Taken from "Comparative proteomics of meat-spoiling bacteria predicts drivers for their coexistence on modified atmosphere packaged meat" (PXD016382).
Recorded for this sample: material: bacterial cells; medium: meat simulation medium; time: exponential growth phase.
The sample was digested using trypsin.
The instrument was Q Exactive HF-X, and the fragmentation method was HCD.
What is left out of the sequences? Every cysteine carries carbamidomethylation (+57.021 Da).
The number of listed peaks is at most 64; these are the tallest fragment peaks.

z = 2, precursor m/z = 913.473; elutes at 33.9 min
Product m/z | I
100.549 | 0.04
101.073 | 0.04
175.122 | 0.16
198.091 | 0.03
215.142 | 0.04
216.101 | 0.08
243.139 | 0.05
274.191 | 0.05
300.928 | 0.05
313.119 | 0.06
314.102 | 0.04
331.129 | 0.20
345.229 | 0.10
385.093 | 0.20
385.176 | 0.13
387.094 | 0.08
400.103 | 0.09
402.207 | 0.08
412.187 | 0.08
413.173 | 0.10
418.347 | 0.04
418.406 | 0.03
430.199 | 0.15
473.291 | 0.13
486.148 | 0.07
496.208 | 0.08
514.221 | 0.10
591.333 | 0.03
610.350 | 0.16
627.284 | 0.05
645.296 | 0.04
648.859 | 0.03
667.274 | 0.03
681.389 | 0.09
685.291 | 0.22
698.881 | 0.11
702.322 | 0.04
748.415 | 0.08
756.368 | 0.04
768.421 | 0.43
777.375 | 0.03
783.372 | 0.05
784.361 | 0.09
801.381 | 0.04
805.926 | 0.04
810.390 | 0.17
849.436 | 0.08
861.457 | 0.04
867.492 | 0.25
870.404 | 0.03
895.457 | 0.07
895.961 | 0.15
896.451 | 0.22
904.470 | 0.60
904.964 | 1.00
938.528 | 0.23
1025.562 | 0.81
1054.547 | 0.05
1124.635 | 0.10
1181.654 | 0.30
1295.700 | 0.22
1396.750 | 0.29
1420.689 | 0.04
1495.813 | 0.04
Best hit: QSDVTNGVSAVSAHQAVR
Confidence: very strong, 99%
Lower-ranked matches: none close
Mods: none; Formula: C74H124N26O28; Intensity explained: 79%; Backbone bonds with an ion: 17 of 17; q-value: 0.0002
Annotated peaks: 175.122 y1 +R, 274.191 y2 +V, 345.229 y3 +A, 473.291 y4 +Q, 610.350 y5 +H, 681.389 y6 +A, 768.421 y7 +S, 867.492 y8 +V, 938.528 y9 +A, 1025.562 y10 +S, 1124.635 y11 +V, 1181.654 y12 +G, 591.333 y12++, 1295.700 y13 +N, 1396.750 y14 +T, 698.881 y14++, 1495.813 y15 +V, 748.415 y15++, 805.926 y16++ +D, 849.436 y17++ +S, 216.101 b2 +QS, 331.129 b3 +D, 430.199 b4 +V, 645.296 b6 +TN, 702.322 b7 +G, 801.381 b8 +V, 198.091 b2-H2O, 313.119 b3-H2O, 314.102 b3-NH3, 412.187 b4-H2O, 413.173 b4-NH3, 514.221 b5-NH3, 627.284 b6-H2O, 685.291 b7-NH3, 783.372 b8-H2O, 784.361 b8-NH3, 870.404 b9-H2O, 101.073 a1, 402.207 a4, 904.470 p-H2O++, 904.964 p-NH3++